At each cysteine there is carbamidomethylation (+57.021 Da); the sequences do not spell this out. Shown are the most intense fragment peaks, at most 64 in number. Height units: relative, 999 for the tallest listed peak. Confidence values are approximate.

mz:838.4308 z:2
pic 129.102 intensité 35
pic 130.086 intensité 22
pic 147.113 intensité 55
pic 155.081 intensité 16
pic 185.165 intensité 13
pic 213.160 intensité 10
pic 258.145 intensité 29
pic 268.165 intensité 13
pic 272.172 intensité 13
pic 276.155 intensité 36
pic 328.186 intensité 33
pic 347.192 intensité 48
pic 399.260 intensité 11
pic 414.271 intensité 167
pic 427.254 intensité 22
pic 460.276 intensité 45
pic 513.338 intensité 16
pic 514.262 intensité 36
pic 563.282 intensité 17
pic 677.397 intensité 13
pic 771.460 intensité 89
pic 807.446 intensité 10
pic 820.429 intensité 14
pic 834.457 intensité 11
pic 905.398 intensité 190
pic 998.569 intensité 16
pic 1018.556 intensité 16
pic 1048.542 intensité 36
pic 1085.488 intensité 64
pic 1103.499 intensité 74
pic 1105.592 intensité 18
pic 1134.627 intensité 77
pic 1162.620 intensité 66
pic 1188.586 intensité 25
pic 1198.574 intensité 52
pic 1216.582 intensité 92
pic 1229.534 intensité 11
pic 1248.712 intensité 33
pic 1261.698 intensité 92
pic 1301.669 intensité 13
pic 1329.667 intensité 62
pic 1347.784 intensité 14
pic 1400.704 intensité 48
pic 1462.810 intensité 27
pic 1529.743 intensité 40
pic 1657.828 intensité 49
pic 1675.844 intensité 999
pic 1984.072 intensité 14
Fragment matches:
y1-H2O+ 129.102
y1-NH3+ 130.086
y1+ 147.113
y2-H2O+ 258.145
y2+ 276.155
y3+ 347.192
internal TILA 399.260
internal ILAE 427.254
y4+ 460.276
b4+ 514.262
y7+ 771.460
b7+ 905.398
b9-H2O+ 1085.488
b9+ 1103.499
a10+ 1188.586
b10-H2O+ 1198.574
b10+ 1216.582
a11+ 1301.669
b11+ 1329.667
b12+ 1400.704
b13+ 1529.743
parent+ 1675.844
Call: RLEDEFDPTILAEK
Confidence in the match: 99%
Other possibilities: -
PTMs: none; Molecular formula: C74H118N18O26; Precursor neutral mass: 1674.847 Da; Order taken from the database: R1-D4, E5-D7, P8-T9

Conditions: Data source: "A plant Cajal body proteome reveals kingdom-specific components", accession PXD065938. Organism(s): Nicotiana benthamiana. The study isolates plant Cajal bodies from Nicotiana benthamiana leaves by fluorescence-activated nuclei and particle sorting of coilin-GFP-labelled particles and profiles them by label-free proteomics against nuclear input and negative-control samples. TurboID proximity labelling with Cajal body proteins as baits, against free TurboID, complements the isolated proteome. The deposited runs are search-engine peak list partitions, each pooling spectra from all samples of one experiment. Sample conditions: material: leaf nuclear fractions and isolated Cajal bodies; extract: fluorescence-activated sorted nuclei and particles, crosslink reversed; method: label-free, Orbitrap Exploris 480, top20 HCD; pooled peak list. Peptides were produced with trypsin as the protease. The peak lists were processed by MaxQuant, which moves fragments of known charge to their 1+ m/z.